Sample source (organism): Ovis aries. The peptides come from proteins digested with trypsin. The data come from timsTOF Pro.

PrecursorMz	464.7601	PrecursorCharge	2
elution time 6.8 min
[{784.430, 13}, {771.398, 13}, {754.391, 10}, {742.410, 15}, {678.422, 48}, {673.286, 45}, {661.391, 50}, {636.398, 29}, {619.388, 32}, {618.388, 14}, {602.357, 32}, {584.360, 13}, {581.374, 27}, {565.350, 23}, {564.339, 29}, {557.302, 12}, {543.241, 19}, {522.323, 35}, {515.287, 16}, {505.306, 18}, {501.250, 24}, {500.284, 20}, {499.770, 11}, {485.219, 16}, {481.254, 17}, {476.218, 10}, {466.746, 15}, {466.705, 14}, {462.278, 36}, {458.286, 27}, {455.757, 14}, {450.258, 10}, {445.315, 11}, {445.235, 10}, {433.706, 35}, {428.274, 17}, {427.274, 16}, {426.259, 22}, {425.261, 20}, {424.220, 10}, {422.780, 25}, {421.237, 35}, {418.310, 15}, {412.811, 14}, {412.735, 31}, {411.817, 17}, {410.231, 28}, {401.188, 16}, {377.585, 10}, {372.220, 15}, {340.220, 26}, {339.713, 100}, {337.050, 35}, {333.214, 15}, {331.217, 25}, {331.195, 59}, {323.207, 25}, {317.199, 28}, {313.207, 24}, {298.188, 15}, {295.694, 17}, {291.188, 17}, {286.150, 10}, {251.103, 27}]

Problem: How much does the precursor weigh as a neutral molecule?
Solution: The m/z less the proton mass (1.00728), all multiplied by 2, is 927.506 Da.

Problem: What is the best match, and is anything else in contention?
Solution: SYPHLRR
Probability: 98%

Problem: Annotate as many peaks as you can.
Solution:
251.103	b2
291.188	y4^2+
331.195	y5-NH3^2+
331.217	y2
339.713	y5^2+
412.735	y6-NH3^2+
421.237	y6^2+
427.274	y3-NH3
455.757	precursor-H2O^2+
485.219	b4
564.339	y4-NH3
581.374	y4
661.391	y5-NH3
678.422	y5
754.391	b6